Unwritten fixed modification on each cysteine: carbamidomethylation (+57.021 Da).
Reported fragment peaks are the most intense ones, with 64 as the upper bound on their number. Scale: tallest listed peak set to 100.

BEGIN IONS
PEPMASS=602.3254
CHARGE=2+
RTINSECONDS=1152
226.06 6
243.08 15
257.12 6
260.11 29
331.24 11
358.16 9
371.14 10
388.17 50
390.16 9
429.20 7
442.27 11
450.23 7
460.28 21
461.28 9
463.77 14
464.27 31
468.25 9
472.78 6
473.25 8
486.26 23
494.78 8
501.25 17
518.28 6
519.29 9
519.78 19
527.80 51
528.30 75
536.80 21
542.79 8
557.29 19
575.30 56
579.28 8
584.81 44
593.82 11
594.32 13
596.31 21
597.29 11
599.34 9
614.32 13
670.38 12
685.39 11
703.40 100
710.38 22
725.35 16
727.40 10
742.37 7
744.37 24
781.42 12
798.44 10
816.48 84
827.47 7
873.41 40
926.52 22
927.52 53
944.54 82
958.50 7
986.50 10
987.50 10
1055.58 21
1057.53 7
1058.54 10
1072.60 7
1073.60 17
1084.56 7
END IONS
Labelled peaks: 331.24: y3+; 460.28: y4+; 575.30: y5+; 703.40: y6+; 816.48: y7+; 944.54: y8+; 472.78: y8++; 1072.60: y9+; 536.80: y9++; 260.11: b2+; 388.17: b3+; 501.25: b4+; 744.37: b6+; 873.41: b7+; 986.50: b8+; 1057.53: b9+; 442.27: y4-H2O+; 557.29: y5-H2O+; 685.39: y6-H2O+; 926.52: y8-H2O+; 927.52: y8-NH3+; 463.77: y8-H2O++; 464.27: y8-NH3++; 1055.58: y9-NH3+; 527.80: y9-H2O++; 528.30: y9-NH3++; 243.08: b2-NH3+; 371.14: b3-NH3+; 473.25: a4+; 958.50: a8+; 593.82: p-NH3++; 257.12: QQ internal; 358.16: DEL internal; 429.20: DELA internal; 486.26: IKDE internal; 594.32: p-NH3++ isotope; 987.50: b8+ isotope
Best match: MQQIKDELAK
P(correct): 0.99
PTMs: none | Molecular formula: C51H90N14O17S | Theoretical neutral mass: 1202.6329 Da | Intensity explained: 75% | Backbone bonds with an ion: 9 of 9 | Neutral mass: 1202.636 Da | Residues whose order the peaks leave open: none

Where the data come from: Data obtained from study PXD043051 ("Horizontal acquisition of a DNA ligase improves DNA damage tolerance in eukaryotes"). Species sampled: Adineta vaga. Conditions of this sample: material: whole animal soluble protein extract. Proteins were cut into peptides with trypsin. Spectrometer: timsTOF Pro.